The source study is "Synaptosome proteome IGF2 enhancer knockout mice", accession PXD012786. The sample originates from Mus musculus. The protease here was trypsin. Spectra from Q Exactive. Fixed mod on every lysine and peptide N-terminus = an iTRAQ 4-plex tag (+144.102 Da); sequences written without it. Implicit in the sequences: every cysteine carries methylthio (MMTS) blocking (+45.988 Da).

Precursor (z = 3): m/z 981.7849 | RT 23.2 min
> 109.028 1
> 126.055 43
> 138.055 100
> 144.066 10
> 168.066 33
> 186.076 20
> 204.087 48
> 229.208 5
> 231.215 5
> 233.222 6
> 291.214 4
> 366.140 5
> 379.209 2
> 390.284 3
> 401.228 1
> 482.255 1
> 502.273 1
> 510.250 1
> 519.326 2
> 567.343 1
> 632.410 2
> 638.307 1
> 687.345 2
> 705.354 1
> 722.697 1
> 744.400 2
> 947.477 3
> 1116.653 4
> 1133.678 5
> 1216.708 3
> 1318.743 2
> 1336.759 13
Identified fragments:
  138.06 ox HexNAc fragment
  204.09 ox HexNAc
  168.07 ox HexNAc-2H2O
  186.08 ox HexNAc-H2O
  1336.76 Y1
  144.07 ox HexNAc fragment
  1133.68 Y0
  366.14 ox HexHexNAc
  291.21 y1
  390.28 y2
  632.41 y4
  519.33 y3
  744.40 b6
  567.34 Y0++
  401.23 b3
  502.27 b4
Proposed peptide: ANATIEVK with an N-glycan of about 1810 Da, composition not settled [good, 90%]
Measured neutral mass: 2942.333 Da